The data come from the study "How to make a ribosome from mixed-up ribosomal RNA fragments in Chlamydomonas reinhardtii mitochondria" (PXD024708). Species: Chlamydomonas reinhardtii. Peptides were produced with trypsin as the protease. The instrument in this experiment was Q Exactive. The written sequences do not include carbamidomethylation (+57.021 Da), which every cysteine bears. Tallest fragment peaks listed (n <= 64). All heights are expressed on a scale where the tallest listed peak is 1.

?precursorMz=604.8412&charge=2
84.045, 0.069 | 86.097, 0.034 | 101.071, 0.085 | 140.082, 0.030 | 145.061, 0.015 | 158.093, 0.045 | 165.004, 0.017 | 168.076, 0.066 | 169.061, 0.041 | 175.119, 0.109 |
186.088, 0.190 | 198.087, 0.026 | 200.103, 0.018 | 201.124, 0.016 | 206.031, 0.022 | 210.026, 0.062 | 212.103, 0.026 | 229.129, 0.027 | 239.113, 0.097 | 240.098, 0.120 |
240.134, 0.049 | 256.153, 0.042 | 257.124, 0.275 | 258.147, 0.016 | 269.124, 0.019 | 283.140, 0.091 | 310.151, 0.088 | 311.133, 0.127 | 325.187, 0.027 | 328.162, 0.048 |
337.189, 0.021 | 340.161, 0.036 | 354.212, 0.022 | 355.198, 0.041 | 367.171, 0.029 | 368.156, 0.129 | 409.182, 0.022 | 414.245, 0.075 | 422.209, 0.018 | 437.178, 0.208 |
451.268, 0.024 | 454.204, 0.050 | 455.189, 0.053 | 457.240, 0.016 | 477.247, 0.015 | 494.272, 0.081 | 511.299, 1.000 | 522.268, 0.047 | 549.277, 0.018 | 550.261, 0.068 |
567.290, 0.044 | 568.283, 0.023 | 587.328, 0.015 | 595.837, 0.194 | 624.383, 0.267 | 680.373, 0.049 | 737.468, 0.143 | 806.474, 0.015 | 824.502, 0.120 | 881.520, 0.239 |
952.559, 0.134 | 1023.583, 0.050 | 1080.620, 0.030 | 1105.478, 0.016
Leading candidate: QGAAGSLLPPAAR [0.99]
Mods: none
Calculated monoisotopic mass: 1207.6673 Da
Error: +0.4 ppm
Bonds covered: 10 of 12
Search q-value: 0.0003
Source protein: Uncharacterized protein (CHLRE_16g684950v5, A8IS96)
Location: 110-122
Observed mass: 1207.668 Da
Order not shown by the fragments: P10-A12
Labelled peaks: Q-NH3 immonium = 84.045, L/I immonium = 86.097, a1 = 101.071, internal GS = 145.061, a2 = 158.093, b2-H2O = 168.076, b2-NH3 = 169.061, y1 = 175.119, b2 = 186.088, internal GAA = 200.103, internal SL = 201.124, a3 = 229.129, b3-H2O = 239.113, b3-NH3 = 240.098, internal PAA = 240.134, b3 = 257.124, internal GSL = 258.147, b4-H2O = 310.151, b4-NH3 = 311.133, b4 = 328.162, internal PPAA = 337.189, b5-H2O = 367.171, b5-NH3 = 368.156, y4 = 414.245, b6-H2O = 454.204, b6-NH3 = 455.189, y5-NH3 = 494.272, y5 = 511.299, b7-H2O = 567.290, prec-H2O++ = 595.837, y6 = 624.383, b8-H2O = 680.373, y7 = 737.468, y8 = 824.502, y9 = 881.520, y10 = 952.559, y12 = 1080.620